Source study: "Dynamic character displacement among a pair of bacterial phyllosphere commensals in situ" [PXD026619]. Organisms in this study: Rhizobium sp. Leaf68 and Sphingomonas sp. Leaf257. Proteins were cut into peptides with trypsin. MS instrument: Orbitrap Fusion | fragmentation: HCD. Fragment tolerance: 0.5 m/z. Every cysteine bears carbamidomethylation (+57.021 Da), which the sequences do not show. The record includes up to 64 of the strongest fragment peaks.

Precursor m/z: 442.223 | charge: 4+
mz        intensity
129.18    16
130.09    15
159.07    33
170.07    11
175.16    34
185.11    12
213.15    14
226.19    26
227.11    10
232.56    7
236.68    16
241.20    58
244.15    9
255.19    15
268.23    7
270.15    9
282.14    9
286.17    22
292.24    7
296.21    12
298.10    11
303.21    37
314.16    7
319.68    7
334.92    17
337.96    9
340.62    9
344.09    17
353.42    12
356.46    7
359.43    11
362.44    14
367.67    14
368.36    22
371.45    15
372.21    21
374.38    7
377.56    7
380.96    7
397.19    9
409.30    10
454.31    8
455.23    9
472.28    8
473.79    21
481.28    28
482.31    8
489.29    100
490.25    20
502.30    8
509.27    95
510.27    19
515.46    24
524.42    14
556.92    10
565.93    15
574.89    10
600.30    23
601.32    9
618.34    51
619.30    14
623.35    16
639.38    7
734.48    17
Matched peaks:
| m/z | ion |
|---|---|
| 159.07 | imm W |
| 175.16 | y1 |
| 226.19 | b2-H2O |
| 244.15 | b2 |
| 255.19 | b4^2+ |
| 286.17 | y2-NH3 |
| 303.21 | y2 |
| 372.21 | b3 |
| 472.28 | y3-NH3 |
| 473.79 | b8^2+ |
| 481.28 | a4 |
| 489.29 | y3 |
| 490.25 | y3 isotope |
| 509.27 | b4 |
| 510.27 | b4 isotope |
| 515.46 | b9-H2O^2+ |
| 524.42 | b9^2+ |
| 565.93 | b10-H2O^2+ |
| 574.89 | b10^2+ |
| 600.30 | y4-H2O |
| 618.34 | y4 |
| 619.30 | y4 isotope |
| 639.38 | b11^2+ |
| 734.48 | b6 |
Candidates, best first:
  SRQHPKPDTTEWQR, 0.99
Calculated monoisotopic mass: 1764.8656 Da | Cleavages seen: 10 of 13 | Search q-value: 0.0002 | Observed mass: 1764.863 Da | Stretches of unproven order: S1-R2, P5-K6, P7-D8